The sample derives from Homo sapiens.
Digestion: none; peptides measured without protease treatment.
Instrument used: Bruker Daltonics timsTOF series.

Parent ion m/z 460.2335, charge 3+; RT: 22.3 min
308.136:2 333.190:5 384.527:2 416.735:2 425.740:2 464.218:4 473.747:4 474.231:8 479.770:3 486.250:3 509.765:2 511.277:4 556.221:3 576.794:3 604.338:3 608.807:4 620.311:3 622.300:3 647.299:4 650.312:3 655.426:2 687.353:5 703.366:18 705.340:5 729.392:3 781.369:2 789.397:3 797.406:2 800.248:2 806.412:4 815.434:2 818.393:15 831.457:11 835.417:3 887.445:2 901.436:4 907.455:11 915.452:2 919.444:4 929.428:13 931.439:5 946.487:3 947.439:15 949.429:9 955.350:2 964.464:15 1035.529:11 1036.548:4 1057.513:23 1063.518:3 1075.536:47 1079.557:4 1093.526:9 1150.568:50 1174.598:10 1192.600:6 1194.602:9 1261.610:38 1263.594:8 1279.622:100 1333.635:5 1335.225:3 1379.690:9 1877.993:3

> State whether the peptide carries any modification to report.
None to report.

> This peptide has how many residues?
10 amino acid residues.

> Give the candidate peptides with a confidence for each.
VEDKTRWMKW
Probability correct: 99%

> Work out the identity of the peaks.
333.190 (y2); 464.218 (y3); 474.231 (int(RWM)); 509.765 (y7-NH3++); 650.312 (y4); 729.392 (b6); 789.397 (y5-NH3); 806.412 (y5); 907.455 (y6); 915.452 (b7); 1035.529 (y7); 1036.548 (y7 13C); 1150.568 (y8); 1174.598 (b9); 1261.610 (y9-H2O); 1279.622 (y9)

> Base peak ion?
Assignment for m/z 1279.622: y9, i.e. the last 9 residues (EDKTRWMKW), charge 1+.

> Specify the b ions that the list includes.
b6, b7 and b9.

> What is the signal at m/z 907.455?
The peak at m/z 907.455 is the ion y6, which here means the last 6 residues (TRWMKW), charge 1+.